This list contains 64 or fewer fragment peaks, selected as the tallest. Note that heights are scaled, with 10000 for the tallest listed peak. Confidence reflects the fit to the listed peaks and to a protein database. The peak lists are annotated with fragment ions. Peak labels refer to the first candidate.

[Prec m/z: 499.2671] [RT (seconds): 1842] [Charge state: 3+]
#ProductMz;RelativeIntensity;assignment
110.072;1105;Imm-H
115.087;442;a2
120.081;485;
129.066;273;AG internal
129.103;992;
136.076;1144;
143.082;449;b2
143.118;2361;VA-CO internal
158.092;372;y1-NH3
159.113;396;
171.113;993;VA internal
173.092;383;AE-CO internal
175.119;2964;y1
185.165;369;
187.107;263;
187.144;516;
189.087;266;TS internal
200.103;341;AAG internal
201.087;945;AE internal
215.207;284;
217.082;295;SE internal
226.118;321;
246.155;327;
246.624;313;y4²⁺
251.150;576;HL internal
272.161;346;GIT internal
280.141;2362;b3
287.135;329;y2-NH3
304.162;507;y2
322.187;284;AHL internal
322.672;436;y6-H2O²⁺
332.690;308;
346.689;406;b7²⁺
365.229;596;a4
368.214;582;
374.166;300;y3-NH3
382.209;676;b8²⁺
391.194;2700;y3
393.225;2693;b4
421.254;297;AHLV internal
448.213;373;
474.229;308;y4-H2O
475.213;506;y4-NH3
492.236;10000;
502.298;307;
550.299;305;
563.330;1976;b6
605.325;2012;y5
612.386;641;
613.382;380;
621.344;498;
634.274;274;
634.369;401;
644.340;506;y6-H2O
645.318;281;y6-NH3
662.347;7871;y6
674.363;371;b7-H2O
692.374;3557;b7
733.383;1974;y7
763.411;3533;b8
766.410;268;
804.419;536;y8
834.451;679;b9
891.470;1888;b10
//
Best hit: AAHLVAEAAGITSER - high
PTMs: none; Mass error: +0.3 ppm; Explained intensity: 72%; Bonds covered: 12 of 14; From protein: 4-diphosphocytidyl-2-C-methyl-D-erythritol kinase (ispE, Q0RCC7); Order not shown by the fragments: V5-A6

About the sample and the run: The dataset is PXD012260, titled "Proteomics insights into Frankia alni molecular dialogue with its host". Species: Frankia alni ACN14a. Conditions of this sample: strain: ACN14a. Proteins were proteolysed with trypsin. MS/MS acquired on Q Exactive.